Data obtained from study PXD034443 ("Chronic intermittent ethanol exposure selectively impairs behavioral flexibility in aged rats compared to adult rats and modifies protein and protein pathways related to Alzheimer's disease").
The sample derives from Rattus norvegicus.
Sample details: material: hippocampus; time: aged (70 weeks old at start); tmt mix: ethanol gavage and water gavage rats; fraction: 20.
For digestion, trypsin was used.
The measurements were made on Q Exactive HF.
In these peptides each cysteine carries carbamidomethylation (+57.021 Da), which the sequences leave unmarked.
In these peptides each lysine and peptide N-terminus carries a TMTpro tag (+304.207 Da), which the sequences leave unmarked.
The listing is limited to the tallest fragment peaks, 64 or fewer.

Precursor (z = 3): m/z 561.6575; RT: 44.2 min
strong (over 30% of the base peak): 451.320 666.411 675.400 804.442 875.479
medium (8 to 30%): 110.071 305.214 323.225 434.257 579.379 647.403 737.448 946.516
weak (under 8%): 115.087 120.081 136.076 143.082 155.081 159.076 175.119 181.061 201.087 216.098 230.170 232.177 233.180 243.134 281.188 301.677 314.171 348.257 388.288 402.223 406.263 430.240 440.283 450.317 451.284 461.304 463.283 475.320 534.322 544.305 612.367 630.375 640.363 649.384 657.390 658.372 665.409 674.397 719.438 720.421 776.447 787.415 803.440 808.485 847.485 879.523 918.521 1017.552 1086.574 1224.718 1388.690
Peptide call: EQLEAAASQK
Confidence in the match: 0.99
Mods: only the fixed ones | Theoretical neutral mass: 1681.9496 Da | Explained intensity: 83% | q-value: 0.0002 | Source protein: Potassium voltage-gated channel subfamily KQT member 3 (Kcnq3, O88944) | Location: 415-424 | Protein's organism: Rattus norvegicus | Order not shown by the fragments: Q2-L3
Interpreted peaks: 451.320 y1, 579.379 y2, 666.411 y3, 737.448 y4, 808.485 y5, 879.523 y6, 434.257 b1, 675.400 b3, 804.442 b4, 875.479 b5, 946.516 b6, 1017.552 b7, 649.384 y3-NH3, 719.438 y4-H2O, 720.421 y4-NH3, 544.305 b2-H2O, 657.390 b3-H2O, 658.372 b3-NH3, 787.415 b4-NH3, 1086.574 b8-H2O, 406.263 a1, 534.322 a2, 647.403 a3, 776.447 a4, 847.485 a5, 918.521 a6, 115.087 internal AA-CO, 143.082 internal AA, 159.076 internal AS, 201.087 internal EA, 216.098 internal SQ, 243.134 internal LE, 314.171 internal LEA, 305.214 cleaved tag